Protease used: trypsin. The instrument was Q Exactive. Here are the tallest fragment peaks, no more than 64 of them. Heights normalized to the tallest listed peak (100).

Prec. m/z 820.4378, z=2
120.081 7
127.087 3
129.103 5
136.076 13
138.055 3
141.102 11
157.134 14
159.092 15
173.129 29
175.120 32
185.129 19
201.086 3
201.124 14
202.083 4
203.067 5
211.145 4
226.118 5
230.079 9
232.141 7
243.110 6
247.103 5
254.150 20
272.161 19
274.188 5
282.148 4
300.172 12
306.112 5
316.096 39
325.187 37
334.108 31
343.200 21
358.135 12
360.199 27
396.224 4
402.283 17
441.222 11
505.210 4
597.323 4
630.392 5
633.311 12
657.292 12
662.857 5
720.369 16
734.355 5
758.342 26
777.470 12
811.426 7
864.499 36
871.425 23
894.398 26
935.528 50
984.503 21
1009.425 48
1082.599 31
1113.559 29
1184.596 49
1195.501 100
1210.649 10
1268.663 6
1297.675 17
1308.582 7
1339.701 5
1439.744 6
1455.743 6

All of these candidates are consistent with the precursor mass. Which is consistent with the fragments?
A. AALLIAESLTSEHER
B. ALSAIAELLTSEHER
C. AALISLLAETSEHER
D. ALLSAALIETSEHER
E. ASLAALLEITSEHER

B
Counting the matched b and y ions gives 5 for A, 13 for B, 5 for C, 8 for D and 9 for E.

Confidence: 0.99
Fragment ions:
| m/z | ion |
|---|---|
| 157.134 | a2 |
| 175.120 | y1 |
| 185.129 | b2 |
| 254.150 | b3-H2O |
| 272.161 | b3 |
| 325.187 | b4-H2O |
| 343.200 | b4 |
| 441.222 | y3 |
| 657.292 | y5 |
| 758.342 | y6 |
| 811.426 | precursor-H2O^2 |
| 871.425 | y7 |
| 984.503 | y8 |
| 1113.559 | y9 |
| 1184.596 | y10 |
| 1297.675 | y11 |
| 1455.743 | y13 |